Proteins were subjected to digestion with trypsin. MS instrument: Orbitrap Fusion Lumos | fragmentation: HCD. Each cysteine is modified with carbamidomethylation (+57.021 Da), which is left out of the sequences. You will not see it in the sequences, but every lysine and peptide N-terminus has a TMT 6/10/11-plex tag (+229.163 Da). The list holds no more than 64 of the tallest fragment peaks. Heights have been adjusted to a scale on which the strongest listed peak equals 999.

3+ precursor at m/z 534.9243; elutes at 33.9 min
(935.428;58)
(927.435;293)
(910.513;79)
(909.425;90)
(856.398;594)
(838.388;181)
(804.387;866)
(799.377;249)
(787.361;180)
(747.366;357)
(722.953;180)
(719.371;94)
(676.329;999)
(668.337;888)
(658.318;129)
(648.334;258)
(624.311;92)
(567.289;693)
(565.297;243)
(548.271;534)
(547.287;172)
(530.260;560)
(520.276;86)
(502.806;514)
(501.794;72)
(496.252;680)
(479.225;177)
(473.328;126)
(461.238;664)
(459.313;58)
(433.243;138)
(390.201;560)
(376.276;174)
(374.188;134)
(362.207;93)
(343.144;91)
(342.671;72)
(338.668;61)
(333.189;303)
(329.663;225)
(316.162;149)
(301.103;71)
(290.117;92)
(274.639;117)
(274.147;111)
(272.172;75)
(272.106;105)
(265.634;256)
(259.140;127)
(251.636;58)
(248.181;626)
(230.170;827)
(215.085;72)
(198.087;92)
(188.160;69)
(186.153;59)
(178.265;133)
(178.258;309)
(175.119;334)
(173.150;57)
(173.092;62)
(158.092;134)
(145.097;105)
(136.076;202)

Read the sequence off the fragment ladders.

Precursor: m/z 534.9243; charge: 3+; neutral mass: 1601.751 Da.

y ions read from the C-terminal end; the starting point is water plus a proton (19.018):
y1 175.119: +156.101 = R
y3 333.189: +158.070 = maybe A + S, or G + T; order not shown
y4 496.252: +163.063 = Y
y5 567.289: +71.037 = A
y6 668.337: +101.048 = T
y7 799.377: +131.040 = M
y8 856.398: +57.021 = G
y9 927.435: +71.037 = A
Spacing between the final y ion and MH+: 675.32 = an unresolved gap

b series, read from the N-terminus, beginning at a proton (1.007):
b1 390.201: +389.194 = C(+57.02) with the terminal +229.16
b2 461.238: +71.037 = A
b3 548.271: +87.033 = S
b4 676.329: +128.058 = Q
b5 747.366: +71.037 = A
b6 804.387: +57.021 = G
b7 935.428: +131.041 = M

Sequence with mass gaps: CASQAGMTAY[158.070]R.

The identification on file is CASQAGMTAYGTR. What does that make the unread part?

Gap 158.070 -> GT (158.069)
Calculated mass 1601.749 Da; observed 1601.751 Da.

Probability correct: 99%
Fragment annotation: 136.08 [Imm-Y], 145.10 [internal TA-CO], 158.09 [y1-NH3+], 173.09 [internal TA], 175.12 [y1+], 230.17 [tag ion], 259.14 [y2-NH3+], 272.11 [internal GMT-H2O], 290.12 [internal GMT], 316.16 [y3-NH3+], 333.19 [y3+], 362.21 [a1+], 390.20 [b1+], 433.24 [a2+], 461.24 [b2+], 479.23 [y4-NH3+], 496.25 [y4+], 520.28 [a3+], 530.26 [b3-H2O+], 548.27 [b3+], 567.29 [y5+], 648.33 [a4+], 658.32 [b4-H2O+], 668.34 [y6+], 676.33 [b4+], 719.37 [a5+], 747.37 [b5+], 787.36 [b6-NH3+], 799.38 [y7+], 804.39 [b6+], 838.39 [y8-H2O+], 856.40 [y8+], 909.43 [y9-H2O+], 927.44 [y9+], 935.43 [b7+]